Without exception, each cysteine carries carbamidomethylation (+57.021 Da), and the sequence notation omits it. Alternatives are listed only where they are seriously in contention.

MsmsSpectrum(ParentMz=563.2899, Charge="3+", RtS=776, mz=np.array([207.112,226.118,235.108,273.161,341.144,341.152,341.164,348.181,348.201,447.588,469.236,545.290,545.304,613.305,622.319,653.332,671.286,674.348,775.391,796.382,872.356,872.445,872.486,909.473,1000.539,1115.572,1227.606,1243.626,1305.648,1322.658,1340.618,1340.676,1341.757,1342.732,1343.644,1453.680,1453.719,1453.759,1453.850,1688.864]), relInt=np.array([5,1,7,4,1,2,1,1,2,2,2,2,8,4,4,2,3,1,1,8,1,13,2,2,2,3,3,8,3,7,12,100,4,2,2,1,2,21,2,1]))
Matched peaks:
545.30 → y5
273.16 → y5++
674.35 → y6
775.39 → y7
872.45 → y8
1000.54 → y9
1115.57 → y10
1243.63 → y11
622.32 → y11++
1340.68 → y12
1453.76 → y13
235.11 → b2
613.31 → y11-H2O++
1322.66 → y12-H2O
207.11 → a2
226.12 → int PQ
341.14 → int PQD
469.24 → int PQDK
ID: SFIPQDKPTEPTATR (confidence 0.99)
Error: -5.8 ppm | Bond coverage: 9 of 14 | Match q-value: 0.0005 | Precursor neutral mass: 1686.848 Da | Order not fixed by the main ion series: S1-F2, P11-R15

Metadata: For digestion, trypsin was used. Tandem mass spectra were obtained on autoflex by means of CID fragmentation.